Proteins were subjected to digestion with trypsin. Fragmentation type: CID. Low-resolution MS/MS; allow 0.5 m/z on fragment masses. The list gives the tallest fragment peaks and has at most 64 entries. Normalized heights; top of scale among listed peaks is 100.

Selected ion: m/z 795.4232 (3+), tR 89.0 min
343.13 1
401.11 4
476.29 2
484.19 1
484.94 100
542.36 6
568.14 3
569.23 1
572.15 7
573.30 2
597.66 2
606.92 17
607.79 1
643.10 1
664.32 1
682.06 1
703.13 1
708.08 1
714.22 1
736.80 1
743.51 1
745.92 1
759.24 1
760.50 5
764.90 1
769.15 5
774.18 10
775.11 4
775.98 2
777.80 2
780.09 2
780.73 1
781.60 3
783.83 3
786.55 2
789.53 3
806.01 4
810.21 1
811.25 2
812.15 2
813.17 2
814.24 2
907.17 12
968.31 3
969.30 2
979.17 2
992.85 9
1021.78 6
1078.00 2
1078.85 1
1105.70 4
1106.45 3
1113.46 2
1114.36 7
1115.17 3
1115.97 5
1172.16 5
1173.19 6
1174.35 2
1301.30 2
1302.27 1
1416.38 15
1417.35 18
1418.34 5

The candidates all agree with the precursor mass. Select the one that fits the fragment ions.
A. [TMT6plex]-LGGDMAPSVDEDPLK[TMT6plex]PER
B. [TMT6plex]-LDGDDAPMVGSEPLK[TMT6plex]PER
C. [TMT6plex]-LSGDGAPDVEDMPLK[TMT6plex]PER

The answer is A, [TMT6plex]-LGGDMAPSVDEDPLK[TMT6plex]PER. Ion matches (b and y): 19 for A, 9 for B and 9 for C.

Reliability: near certain, 99%
Peaks accounted for:
484.94  y6++
606.92  y8++
1416.38  b12+
907.17  y14++
774.18  b6+
992.85  y16++ or b15++
572.15  b4+
542.36  y7++
806.01  y12++
1105.70  b17++
775.11  b6+ isotope
401.11  y3+
789.53  precursor-H2O+++
968.31  y6+
573.30  b4+ isotope